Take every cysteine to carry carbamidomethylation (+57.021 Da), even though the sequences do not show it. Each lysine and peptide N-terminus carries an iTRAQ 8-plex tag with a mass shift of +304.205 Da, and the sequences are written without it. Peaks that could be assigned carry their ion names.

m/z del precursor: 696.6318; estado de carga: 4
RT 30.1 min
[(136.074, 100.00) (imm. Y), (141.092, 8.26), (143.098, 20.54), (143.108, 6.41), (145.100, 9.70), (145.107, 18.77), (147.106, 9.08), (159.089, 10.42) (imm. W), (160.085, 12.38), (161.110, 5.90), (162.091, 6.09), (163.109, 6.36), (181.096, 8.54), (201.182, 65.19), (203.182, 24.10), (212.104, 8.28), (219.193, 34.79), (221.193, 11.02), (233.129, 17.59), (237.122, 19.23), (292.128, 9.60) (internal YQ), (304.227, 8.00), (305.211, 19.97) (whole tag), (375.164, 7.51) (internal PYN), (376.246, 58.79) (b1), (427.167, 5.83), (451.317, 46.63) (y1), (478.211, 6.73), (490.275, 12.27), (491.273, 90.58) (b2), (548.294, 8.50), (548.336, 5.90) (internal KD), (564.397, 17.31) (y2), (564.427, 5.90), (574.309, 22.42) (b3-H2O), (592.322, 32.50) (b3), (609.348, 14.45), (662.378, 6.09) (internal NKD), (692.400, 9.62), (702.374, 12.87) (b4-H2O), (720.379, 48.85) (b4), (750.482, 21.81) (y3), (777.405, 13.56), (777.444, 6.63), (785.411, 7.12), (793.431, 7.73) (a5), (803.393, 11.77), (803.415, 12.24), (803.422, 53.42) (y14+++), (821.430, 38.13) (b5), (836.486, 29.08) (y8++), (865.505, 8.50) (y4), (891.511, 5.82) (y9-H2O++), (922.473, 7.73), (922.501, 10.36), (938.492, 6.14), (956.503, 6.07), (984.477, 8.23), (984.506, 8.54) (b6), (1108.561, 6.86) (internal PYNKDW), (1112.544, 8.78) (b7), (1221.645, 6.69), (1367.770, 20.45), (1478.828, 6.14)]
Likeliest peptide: ADTQTYQPYNKDWIK
Certainty: 99%
Mods: only the fixed ones
Formula: C106[13C]21H195N30[15N]3O36
Calculated mass: 2782.5058 Da
Error: -2.8 ppm
Share of listed intensity explained: 58%
Cleavages seen: 11 of 14
Organism: Mus musculus
Order not fixed by the main ion series: P8-K11

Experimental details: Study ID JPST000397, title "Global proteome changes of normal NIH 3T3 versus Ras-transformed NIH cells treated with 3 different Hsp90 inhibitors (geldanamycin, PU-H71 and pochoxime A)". organism=Mus musculus. Enzyme: trypsin. Recorded on TripleTOF 5600.